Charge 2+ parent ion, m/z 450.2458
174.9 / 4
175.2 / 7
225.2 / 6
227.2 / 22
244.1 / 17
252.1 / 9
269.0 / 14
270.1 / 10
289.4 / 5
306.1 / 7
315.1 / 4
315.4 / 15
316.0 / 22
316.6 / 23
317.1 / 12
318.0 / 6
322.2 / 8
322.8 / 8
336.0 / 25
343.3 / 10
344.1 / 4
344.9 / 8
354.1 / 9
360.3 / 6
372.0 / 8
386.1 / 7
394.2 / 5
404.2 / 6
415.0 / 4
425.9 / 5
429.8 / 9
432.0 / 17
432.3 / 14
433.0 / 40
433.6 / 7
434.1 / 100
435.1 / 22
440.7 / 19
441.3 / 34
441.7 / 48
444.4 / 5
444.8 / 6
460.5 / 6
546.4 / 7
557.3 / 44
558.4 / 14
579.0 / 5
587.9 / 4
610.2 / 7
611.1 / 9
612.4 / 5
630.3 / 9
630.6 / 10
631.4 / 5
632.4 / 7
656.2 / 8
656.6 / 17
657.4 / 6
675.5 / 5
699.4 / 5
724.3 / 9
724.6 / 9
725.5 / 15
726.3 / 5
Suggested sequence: SRVPGNGGR, probability 0.95
PTMs: none; Chemical formula: C35H62N16O12; Theoretical neutral mass: 898.4733 Da; Explained intensity: 28%; Bond coverage: 5 of 8; Measured neutral mass: 898.477 Da
Fragment annotation:
175.2 y1 +R
289.4 y3 +GG
460.5 y5 +GN
557.3 y6 +P
656.6 y7 +V
244.1 b2 +SR
343.3 b3 +V
725.5 b8
227.2 b2-NH3
315.4 a3
441.7 precursor-H2O 2+
558.4 y6 13C
657.4 y7 13C
726.3 b8 13C

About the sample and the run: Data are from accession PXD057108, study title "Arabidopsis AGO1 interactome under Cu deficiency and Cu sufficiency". Organism: Arabidopsis thaliana. Recorded for this sample: strain: Col-0; material: seedlings; time: 12 days growth; extract: Strep-Tactin affinity purification of TST-AGO1 complexes. The peptides result from digestion with trypsin. Instrument used: Orbitrap Fusion. Fragmentation used: CID. Low-resolution MS/MS; allow 0.5 m/z on fragment masses.